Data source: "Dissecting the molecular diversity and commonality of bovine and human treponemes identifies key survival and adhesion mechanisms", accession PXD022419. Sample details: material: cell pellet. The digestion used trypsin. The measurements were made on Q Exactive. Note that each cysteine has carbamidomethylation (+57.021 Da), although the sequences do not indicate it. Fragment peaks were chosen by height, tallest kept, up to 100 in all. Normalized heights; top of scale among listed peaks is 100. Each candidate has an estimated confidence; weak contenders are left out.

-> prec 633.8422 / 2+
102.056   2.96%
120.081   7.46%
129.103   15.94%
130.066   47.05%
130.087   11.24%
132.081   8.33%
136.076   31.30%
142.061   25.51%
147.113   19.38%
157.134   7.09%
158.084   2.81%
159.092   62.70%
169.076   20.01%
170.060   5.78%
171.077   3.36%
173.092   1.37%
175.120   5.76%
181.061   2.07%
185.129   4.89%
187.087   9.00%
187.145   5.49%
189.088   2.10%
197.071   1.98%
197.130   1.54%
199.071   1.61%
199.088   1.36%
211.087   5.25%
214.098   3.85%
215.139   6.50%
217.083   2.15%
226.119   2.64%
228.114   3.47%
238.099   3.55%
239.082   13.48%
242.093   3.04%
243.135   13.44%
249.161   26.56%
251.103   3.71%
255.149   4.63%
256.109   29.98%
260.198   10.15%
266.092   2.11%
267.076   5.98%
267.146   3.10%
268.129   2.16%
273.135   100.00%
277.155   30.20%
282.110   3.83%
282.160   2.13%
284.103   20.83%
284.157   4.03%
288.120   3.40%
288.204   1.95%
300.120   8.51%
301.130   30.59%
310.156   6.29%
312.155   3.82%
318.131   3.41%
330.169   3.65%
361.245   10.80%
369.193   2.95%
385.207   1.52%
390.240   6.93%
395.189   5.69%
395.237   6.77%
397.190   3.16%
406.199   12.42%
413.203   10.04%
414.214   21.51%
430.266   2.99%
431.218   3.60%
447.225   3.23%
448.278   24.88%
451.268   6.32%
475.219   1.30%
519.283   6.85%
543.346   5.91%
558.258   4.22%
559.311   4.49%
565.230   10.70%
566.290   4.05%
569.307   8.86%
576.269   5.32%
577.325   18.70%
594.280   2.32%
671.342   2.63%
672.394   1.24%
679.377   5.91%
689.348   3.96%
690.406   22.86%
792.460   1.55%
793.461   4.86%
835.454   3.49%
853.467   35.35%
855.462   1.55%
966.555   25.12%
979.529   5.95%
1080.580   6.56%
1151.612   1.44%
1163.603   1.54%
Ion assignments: 147.11 -> y1 +K | 260.20 -> y2 +I | 361.25 -> y3 +T | 448.28 -> y4 +S | 577.33 -> y5 +E | 690.41 -> y6 +L | 853.47 -> y7 +Y | 966.56 -> y8 +L | 301.13 -> b2 +NW | 414.21 -> b3 +L | 129.10 -> y1-18 | 130.09 -> y1-17 | 430.27 -> y4-18 | 559.31 -> y5-18 | 672.39 -> y6-18 | 835.45 -> y7-18 | 284.10 -> b2-17 | 397.19 -> b3-17 | 273.14 -> a2 | 171.08 -> internal ST-18 | 187.15 -> internal TI-28 | 189.09 -> internal ST | 197.13 -> internal TI-18 | 199.07 -> internal ES-18 | 215.14 -> internal TI | 217.08 -> internal ES | 243.14 -> internal LE | 249.16 -> internal LY-28 | 277.16 -> internal LY | 300.12 -> internal EST-18 | 312.16 -> internal LES-18 | 318.13 -> internal EST | 330.17 -> internal LES | 390.24 -> internal LYL | 406.20 -> internal YLE | 431.22 -> internal LEST | 519.28 -> internal LYLE | 102.06 -> immonium E | 136.08 -> immonium Y | 159.09 -> immonium W
Hits:
  NWLYLESTIK [very likely, 95%]
Share of listed intensity explained: 62% | Cleavages seen: 8 of 9 | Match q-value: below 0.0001 | From protein: Tyrosine phenol-lyase (tpl, A0A0B7GY79) | Protein positions: 82-91 | Observed mass: 1265.670 Da | Residues the ladder does not order: N1-W2